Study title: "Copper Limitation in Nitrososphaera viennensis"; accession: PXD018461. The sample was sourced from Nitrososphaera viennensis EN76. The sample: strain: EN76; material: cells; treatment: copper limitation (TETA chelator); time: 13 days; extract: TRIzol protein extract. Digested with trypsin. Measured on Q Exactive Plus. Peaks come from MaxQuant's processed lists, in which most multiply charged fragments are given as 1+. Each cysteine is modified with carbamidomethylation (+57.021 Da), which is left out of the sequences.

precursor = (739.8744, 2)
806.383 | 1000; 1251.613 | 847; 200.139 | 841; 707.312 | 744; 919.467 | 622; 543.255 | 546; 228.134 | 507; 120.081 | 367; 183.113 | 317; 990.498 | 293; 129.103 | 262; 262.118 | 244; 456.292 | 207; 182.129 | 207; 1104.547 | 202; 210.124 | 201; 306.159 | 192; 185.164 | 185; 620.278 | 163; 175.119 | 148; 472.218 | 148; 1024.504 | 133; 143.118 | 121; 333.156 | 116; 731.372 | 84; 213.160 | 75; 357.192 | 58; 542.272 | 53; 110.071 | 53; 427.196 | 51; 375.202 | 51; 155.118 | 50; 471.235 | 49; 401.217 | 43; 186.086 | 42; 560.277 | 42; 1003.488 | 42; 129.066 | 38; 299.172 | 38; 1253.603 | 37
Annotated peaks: Imm-F = 120.08, y1 = 175.12, internal IV-28 = 185.16, internal NA = 186.09, a2 = 200.14, b2-18 = 210.12, internal IV = 213.16, b2 = 228.13, internal FN = 262.12, internal NAI = 299.17, y2 = 306.16, internal FNA = 333.16, b3-18 = 357.19, b3 = 375.20, b4-18 = 471.24, b4-17 = 472.22, b5-18 = 542.27, b5-17 = 543.26, b5 = 560.28, y5 = 620.28, y6 = 707.31, y7 = 806.38, y8 = 919.47, y9 = 990.50, y10 = 1104.55, y11 = 1251.61
Best match: QVFNAIVSGQEMR [high]
Chemical formula: C63H103N19O20S; Monoisotopic mass: 1477.7347 Da; Explained intensity: 83%; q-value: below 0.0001; Protein: Putative PilT domain protein/Type II secretion system protein E (NVIE_007780, A0A060HP73); Protein positions: 588-600; Taxon: Nitrososphaera viennensis; Observed mass: 1477.734 Da